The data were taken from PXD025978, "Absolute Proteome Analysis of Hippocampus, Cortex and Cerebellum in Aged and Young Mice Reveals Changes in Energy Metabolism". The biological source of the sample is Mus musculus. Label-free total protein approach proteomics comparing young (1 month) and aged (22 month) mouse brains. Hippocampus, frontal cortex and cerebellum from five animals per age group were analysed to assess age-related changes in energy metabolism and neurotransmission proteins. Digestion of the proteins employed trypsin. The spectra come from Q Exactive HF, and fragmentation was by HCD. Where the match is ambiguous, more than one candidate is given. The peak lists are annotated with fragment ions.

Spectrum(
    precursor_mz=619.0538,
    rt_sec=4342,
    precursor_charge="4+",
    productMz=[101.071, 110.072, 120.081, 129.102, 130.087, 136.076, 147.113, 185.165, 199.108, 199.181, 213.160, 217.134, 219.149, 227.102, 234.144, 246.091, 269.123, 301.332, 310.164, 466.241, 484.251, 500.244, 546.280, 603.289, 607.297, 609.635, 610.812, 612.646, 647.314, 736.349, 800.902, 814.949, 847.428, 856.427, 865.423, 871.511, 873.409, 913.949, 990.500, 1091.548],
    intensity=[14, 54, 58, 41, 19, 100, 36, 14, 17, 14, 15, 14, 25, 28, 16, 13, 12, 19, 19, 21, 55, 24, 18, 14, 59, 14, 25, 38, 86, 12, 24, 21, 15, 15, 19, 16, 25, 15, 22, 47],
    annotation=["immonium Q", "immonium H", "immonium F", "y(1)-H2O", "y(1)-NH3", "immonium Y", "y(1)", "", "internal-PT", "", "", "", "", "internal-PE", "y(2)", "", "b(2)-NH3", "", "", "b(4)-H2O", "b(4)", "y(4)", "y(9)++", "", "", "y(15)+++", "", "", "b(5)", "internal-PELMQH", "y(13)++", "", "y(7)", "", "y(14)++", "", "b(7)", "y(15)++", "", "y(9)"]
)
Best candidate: ERPTYPELMQHPFFTVHESK
Reliability: 0.90
Modified residues: none | Molecular formula: C113H165N29O32S | Calculated mass: 2472.1896 Da | Mass error: -1.4 ppm | Matched intensity: 69% | Bonds covered: 9 of 19 | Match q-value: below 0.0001 | Organism: Mus musculus | Observed mass: 2472.186 Da